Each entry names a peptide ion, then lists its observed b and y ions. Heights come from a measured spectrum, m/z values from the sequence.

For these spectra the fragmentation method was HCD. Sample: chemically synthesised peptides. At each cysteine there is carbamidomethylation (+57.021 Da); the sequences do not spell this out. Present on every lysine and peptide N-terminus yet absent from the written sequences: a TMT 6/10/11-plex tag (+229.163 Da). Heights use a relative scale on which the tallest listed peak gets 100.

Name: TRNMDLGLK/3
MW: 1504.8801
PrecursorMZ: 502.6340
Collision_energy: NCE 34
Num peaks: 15
244.163 6 b_2 2+
245.184 1 y_2 2+
301.185 5 b_3 2+
366.705 2 b_4 2+
376.276 24 y_1
424.218 100 b_5 2+
480.760 6 b_6 2+
489.360 10 y_2
509.271 7 b_7 2+
546.381 31 y_3
565.813 4 b_8 2+
659.465 30 y_4
774.492 3 y_5
847.429 3 b_5
905.533 1 y_6

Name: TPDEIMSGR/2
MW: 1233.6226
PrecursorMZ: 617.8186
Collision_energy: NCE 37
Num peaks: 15
175.119 29 y_1
232.140 5 y_2
319.172 8 y_3
331.218 66 b_1
450.213 11 y_4
452.713 3 y_8 2+
543.298 38 b_3
563.297 29 y_5
672.340 54 b_4
692.340 74 y_6
785.424 38 b_5
807.367 9 y_7
904.419 100 y_8
916.465 13 b_6
1003.497 5 b_7

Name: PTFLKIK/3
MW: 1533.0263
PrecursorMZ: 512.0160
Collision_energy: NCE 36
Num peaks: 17
327.223 3 b_1
376.276 100 y_1
423.812 32 y_3 2+
428.271 27 b_2
480.355 37 y_4 2+
489.360 71 y_2
523.344 59 b_5 2+
553.889 67 y_5 2+
575.339 29 b_3
579.886 35 b_6 2+
604.413 49 y_6 2+
846.618 23 y_3
959.702 18 y_4
1045.681 3 b_5
1106.770 9 y_5
1158.765 2 b_6
1207.818 17 y_6

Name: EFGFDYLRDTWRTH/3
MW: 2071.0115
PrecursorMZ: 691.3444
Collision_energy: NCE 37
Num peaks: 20
156.077 67 y_1
257.124 16 y_2
359.213 24 b_1
413.226 3 y_3
506.281 10 b_2
563.303 33 b_3
599.305 7 y_4
624.318 59 y_9 2+
629.327 6 b_8 2+
686.840 25 b_9 2+
700.353 16 y_5
710.371 13 b_4
737.364 4 b_10 2+
783.876 3 y_12 2+
815.379 12 y_6
825.398 100 b_5
830.404 9 b_11 2+
857.410 10 y_13 2+
988.461 15 b_6
1101.545 3 b_7

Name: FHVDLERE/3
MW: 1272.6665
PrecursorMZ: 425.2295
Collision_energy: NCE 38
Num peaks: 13
148.060 3 y_1
257.652 21 b_2 2+
304.162 17 y_2
307.187 1 b_3 2+
364.700 19 b_4 2+
377.239 100 b_1
433.204 11 y_3
449.225 2 y_7 2+
514.298 63 b_2
546.288 42 y_4
661.315 52 y_5
728.393 2 b_4
760.384 11 y_6

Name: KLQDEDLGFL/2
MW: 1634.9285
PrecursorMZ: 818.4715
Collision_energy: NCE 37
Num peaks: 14
132.102 1 y_1
279.170 4 y_2
536.824 8 b_5 2+
587.428 6 b_1
594.337 100 b_6 2+
650.879 13 b_7 2+
679.390 33 b_8 2+
700.512 2 b_2
752.924 3 b_9 2+
828.571 1 b_3
943.598 4 b_4
1072.640 1 b_5
1187.667 6 b_6
1357.773 2 b_8

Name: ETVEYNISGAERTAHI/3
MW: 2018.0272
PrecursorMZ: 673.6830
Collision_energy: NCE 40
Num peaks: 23
132.102 2 y_1
269.161 15 y_2
340.198 3 y_3
359.213 12 b_1
427.728 1 y_8 2+
441.246 2 y_4
460.260 26 b_2
471.244 2 y_9 2+
559.329 38 b_3
597.347 5 y_5
688.371 100 b_4
726.389 3 y_6
789.902 3 b_12 2+
797.426 3 y_7
840.426 5 b_13 2+
851.435 26 b_5
854.448 21 y_8
875.944 3 b_14 2+
941.480 38 y_9
965.478 24 b_6
1054.564 5 y_10
1078.562 1 b_7
1168.607 1 y_11

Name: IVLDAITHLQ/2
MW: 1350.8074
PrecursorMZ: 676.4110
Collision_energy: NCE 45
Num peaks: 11
147.076 12 y_1
260.160 6 y_2
343.254 36 b_1
397.219 5 y_3
442.323 37 b_2
498.267 1 y_4
555.407 16 b_3
670.434 100 b_4
741.471 69 b_5
854.555 20 b_6
955.603 7 b_7

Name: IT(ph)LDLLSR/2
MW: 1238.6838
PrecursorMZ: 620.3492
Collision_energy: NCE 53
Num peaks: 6
175.119 100 y_1
262.151 25 y_2
343.254 38 b_1
375.235 12 y_3
488.319 62 y_4
603.346 7 y_5

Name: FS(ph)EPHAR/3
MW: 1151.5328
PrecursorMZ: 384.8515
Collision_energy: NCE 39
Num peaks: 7
175.119 51 y_1
192.111 39 y_3 2+
240.638 29 y_4 2+
246.156 81 y_2
377.239 27 b_1
383.215 100 y_3
480.268 35 y_4

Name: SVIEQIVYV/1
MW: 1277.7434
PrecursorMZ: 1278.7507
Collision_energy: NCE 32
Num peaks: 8
317.202 12 b_1
416.271 31 b_2
529.355 27 b_3
658.397 43 b_4
786.456 100 b_5
899.540 73 b_6
998.608 44 b_7
1161.672 11 b_8

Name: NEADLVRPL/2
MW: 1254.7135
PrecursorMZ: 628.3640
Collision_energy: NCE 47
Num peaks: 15
229.155 35 y_2
344.213 13 b_1
385.256 5 y_3
473.256 22 b_2
484.324 12 y_4
514.290 1 b_7 2+
544.293 10 b_3
597.408 21 y_5
659.320 100 b_4
712.435 2 y_6
772.404 20 b_5
783.472 4 y_7
871.472 5 b_6
912.515 1 y_8
1027.573 1 b_7

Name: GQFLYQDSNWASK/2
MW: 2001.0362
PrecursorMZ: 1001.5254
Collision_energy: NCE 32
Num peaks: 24
287.192 27 b_1
376.276 76 y_1
415.250 72 b_2
463.308 99 y_2
534.345 86 y_3
562.319 84 b_3
664.328 1 y_9 2+
675.403 100 b_4
720.424 36 y_4
834.467 17 y_5
838.466 52 b_5
921.499 89 y_6
966.525 28 b_6
1036.526 31 y_7
1081.552 73 b_7
1164.585 25 y_8
1168.584 7 b_8
1282.627 15 b_9
1327.648 25 y_9
1440.732 11 y_10
1468.706 6 b_10
1539.743 5 b_11
1587.800 4 y_11
1626.775 2 b_12